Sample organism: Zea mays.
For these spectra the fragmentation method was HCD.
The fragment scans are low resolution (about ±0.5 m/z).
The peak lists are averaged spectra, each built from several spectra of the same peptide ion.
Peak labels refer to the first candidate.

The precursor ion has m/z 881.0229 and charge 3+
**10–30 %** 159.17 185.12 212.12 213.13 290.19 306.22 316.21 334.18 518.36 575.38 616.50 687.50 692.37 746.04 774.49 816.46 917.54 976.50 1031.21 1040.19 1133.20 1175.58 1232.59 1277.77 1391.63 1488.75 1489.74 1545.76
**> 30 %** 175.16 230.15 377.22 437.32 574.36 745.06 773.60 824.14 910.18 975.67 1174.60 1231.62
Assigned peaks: y1 (175.16), y2 (290.19), y3 (437.32), y4 (574.36), y5 (687.50), y6 (816.46), y7 (917.54), y9 (1174.60), y10 (1231.62), y10^2 (616.50), y11 (1391.63), y12 (1488.75), y12^2 (745.06), y13 (1545.76), y13^2 (773.60), y14^2 (824.14), y16^2 (910.18), y17^2 (975.67), y18^2 (1040.19), y19^2 (1133.20), b2 (230.15), b3 (377.22), b5 (692.37), y18-H2O^2 (1031.21), b2-H2O (212.12), imm W (159.17), y4 iso1 (575.38), y9 iso1 (1175.58), y10 iso1 (1232.59), y12 iso1 (1489.74)
Sequence: DNFWEMGDTGPC[Carbamidomethyl]GPC[Carbamidomethyl]TEIHFDR
Conf.: almost certain
Modifications: carbamidomethylation on C12 and carbamidomethylation on C15
Calculated mass: 2640.0468 Da
Matched intensity: 87%
Cleavages seen: 18 of 21